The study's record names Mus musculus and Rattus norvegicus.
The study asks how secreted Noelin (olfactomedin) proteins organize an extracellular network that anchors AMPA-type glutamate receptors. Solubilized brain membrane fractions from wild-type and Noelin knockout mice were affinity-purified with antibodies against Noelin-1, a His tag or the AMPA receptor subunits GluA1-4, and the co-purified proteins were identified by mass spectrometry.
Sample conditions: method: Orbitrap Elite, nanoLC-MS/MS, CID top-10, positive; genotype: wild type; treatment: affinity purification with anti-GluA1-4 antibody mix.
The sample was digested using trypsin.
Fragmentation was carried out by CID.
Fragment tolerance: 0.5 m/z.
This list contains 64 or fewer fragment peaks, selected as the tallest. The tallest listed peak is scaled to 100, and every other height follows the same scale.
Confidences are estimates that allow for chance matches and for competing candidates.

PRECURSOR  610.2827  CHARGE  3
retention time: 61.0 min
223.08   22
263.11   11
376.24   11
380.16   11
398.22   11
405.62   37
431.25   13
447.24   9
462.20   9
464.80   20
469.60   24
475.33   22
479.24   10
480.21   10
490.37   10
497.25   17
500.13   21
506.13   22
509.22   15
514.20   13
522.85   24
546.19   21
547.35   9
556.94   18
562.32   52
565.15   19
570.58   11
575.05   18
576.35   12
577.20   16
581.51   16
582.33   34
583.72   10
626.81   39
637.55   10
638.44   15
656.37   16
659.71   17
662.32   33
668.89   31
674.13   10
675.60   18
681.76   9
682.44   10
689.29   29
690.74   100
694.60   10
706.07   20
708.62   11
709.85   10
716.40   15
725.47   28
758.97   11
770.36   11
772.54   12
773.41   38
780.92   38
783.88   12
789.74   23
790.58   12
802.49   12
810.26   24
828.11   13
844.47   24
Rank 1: [+27.9949]-FSWGAEGQKPGFGYGGR (tentative); else FS[+27.9949]WGAEGQKPGFGYGGR (speculative)
The peaks do not settle the modification site.
Fragment assignments (best match): 690.74 = y14^2, 562.32 = y11^2, 626.81 = y12^2, 405.62 = y8^2, 662.32 = y13^2, 689.29 = b13^2, 469.60 = y9^2, 810.26 = y8, 506.13 = b4, 706.07 = b6, 577.20 = b5, 656.37 = y6, 509.22 = y5, 828.11 = b16^2, 783.88 = y15^2, 263.11 = b2